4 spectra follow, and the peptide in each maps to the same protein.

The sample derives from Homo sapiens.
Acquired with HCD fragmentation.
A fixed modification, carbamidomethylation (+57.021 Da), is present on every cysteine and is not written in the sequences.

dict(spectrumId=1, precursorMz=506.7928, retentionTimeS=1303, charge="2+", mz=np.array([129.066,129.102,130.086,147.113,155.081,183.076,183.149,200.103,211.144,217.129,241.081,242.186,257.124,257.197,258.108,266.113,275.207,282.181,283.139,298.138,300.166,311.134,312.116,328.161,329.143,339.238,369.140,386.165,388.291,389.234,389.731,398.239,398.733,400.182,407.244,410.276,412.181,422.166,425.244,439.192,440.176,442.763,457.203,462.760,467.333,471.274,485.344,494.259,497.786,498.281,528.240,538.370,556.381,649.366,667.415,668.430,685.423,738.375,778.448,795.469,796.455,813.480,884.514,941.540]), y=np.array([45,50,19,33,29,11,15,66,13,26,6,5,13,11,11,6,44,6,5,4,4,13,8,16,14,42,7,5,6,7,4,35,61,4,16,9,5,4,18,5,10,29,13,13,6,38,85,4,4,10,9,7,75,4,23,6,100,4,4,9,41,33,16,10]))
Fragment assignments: 147.113 is y1 +K | 275.207 is y2 +K | 388.291 is y3 +I | 485.344 is y4 +P | 556.381 is y5 +A | 685.423 is y6 +E | 813.480 is y7 +Q | 407.244 is y7++ | 884.514 is y8 +A | 442.763 is y8++ | 941.540 is y9 +G | 471.274 is y9++ | 129.066 is b2 +AG | 200.103 is b3 +A | 328.161 is b4 +Q | 457.203 is b5 +E | 528.240 is b6 +A | 738.375 is b8 +PI | 129.102 is y1-H2O | 130.086 is y1-NH3 | 257.197 is y2-H2O | 467.333 is y4-H2O | 667.415 is y6-H2O | 795.469 is y7-H2O | 796.455 is y7-NH3 | 398.239 is y7-H2O++ | 398.733 is y7-NH3++ | 462.760 is y9-NH3++ | 311.134 is b4-NH3 | 439.192 is b5-H2O | 440.176 is b5-NH3 | 300.166 is a4 | 497.786 is parent-H2O++ | 498.281 is parent-NH3++ | 183.149 is internal-PI-CO | 211.144 is internal-PI | 242.186 is internal-IK | 257.124 is internal-GAQ | 258.108 is internal-QE | 282.181 is internal-API | 298.138 is internal-EAP | 329.143 is internal-AQE | 339.238 is internal-PIK | 386.165 is internal-GAQE | 400.182 is internal-AQEA | 410.276 is internal-APIK
ID: AGAQEAPIKK (0.99)

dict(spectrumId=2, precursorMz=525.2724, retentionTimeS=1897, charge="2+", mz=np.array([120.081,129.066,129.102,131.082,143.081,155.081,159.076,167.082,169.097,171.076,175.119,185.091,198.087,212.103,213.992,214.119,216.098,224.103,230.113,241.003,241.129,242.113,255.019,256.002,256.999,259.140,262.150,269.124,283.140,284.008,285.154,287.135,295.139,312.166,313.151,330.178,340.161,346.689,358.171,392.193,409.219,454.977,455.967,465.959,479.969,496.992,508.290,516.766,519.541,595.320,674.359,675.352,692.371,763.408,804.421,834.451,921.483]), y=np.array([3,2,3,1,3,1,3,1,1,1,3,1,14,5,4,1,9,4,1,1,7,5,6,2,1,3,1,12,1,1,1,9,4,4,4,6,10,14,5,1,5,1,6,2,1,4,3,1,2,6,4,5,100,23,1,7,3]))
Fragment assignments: 175.119 is y1 +R | 262.150 is y2 +S | 409.219 is y3 +F | 508.290 is y4 +V | 595.320 is y5 +S | 692.371 is y6 +P | 346.689 is y6++ | 763.408 is y7 +A | 834.451 is y8 +A | 921.483 is y9 +S | 129.066 is b2 +AG | 216.098 is b3 +S | 287.135 is b4 +A | 358.171 is b5 +A | 392.193 is y3-NH3 | 674.359 is y6-H2O | 675.352 is y6-NH3 | 198.087 is b3-H2O | 269.124 is b4-H2O | 340.161 is b5-H2O | 259.140 is a4 | 330.178 is a5 | 131.082 is internal-SA-CO | 143.081 is internal-AA | 159.076 is internal-SA | 167.082 is internal-PS-H2O | 169.097 is internal-AP | 185.091 is internal-PS | 212.103 is internal-SAA-H2O | 230.113 is internal-SAA | 120.081 is imm. F
ID: AGSAAPSVFSR (0.99)

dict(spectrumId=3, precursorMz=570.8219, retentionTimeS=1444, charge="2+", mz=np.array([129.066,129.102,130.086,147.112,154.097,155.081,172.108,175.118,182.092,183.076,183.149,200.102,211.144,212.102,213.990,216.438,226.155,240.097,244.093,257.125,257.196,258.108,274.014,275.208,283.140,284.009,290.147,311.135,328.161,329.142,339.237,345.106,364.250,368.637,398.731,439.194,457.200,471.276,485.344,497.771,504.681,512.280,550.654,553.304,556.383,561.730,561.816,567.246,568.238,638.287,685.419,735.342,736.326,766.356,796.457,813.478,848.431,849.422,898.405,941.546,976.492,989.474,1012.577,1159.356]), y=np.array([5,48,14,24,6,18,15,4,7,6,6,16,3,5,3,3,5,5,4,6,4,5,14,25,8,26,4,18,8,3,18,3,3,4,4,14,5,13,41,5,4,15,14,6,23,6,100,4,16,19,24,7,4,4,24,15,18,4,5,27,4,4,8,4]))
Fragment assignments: 147.112 is y1 +K | 275.208 is y2 +K | 485.344 is y4 +PI | 556.383 is y5 +A | 685.419 is y6 +E | 813.478 is y7 +Q | 941.546 is y9 +GA | 471.276 is y9++ | 1012.577 is y10 +A | 200.102 is b2 +QA | 257.125 is b3 +G | 328.161 is b4 +A | 497.771 is b10++ | 129.102 is y1-H2O | 130.086 is y1-NH3 | 257.196 is y2-H2O | 796.457 is y7-NH3 | 398.731 is y7-NH3++ | 182.092 is b2-H2O | 183.076 is b2-NH3 | 240.097 is b3-NH3 | 311.135 is b4-NH3 | 439.194 is b5-NH3 | 567.246 is b6-H2O | 568.238 is b6-NH3 | 638.287 is b7-H2O | 735.342 is b8-H2O | 736.326 is b8-NH3 | 848.431 is b9-H2O | 849.422 is b9-NH3 | 172.108 is a2 | 561.816 is parent-H2O++ | 129.066 is internal-AG | 183.149 is internal-PI-CO | 211.144 is internal-PI | 258.108 is internal-QE | 339.237 is internal-PIK
ID: QAGAQEAPIKK (0.99)

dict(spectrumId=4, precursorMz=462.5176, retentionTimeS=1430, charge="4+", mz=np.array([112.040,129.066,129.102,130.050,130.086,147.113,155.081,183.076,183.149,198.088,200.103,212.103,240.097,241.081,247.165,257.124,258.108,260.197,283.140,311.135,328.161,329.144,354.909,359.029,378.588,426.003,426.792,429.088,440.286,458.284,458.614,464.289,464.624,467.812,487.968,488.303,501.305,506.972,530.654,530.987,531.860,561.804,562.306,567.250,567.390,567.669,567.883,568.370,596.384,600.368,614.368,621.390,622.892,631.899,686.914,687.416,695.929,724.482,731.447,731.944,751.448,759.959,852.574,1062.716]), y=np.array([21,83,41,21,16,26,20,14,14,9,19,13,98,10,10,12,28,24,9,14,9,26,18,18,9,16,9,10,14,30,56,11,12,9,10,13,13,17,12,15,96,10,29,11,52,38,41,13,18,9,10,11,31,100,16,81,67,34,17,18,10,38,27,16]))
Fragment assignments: 596.384 is y5 | 724.482 is y6 +K | 852.574 is y7 +K | 426.792 is y7++ | 1062.716 is y9 +PI | 531.860 is y9++ | 354.909 is y9+++ | 378.588 is y10+++ +A | 631.899 is y11++ +E | 695.929 is y12++ +Q | 464.289 is y12+++ | 731.447 is y13++ +A | 487.968 is y13+++ | 759.959 is y14++ +G | 506.972 is y14+++ | 530.654 is y15+++ +A | 130.050 is b1 +[Acetyl]-S | 258.108 is b2 +Q | 329.144 is b3 +A | 622.892 is y11-H2O++ | 687.416 is y12-NH3++ | 751.448 is y14-NH3++ | 240.097 is b2-H2O | 241.081 is b2-NH3 | 311.135 is b3-H2O | 567.250 is b6-H2O | 129.066 is internal-AG | 200.103 is internal-QA | 257.124 is internal-QAG | 328.161 is internal-QAGA | 464.624 is y12+++ M+1 | 488.303 is y13+++ M+1 | 530.987 is y15+++ M+1 | 731.944 is y13++ M+1
ID: [Acetyl]-SQAGAQEAPIKKKRPPV (0.99)

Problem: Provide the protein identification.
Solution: Musculoskeletal embryonic nuclear protein 1 (MUSTN1, Q8IVN3).

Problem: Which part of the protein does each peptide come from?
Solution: SQAGAQEAPIKKKRPPV (2-18), QAGAQEAPIKK (3-13), AGAQEAPIKK (4-13), AGSAAPSVFSR (50-60).

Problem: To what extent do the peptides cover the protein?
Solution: 34% of the sequence (28 out of 82 residues).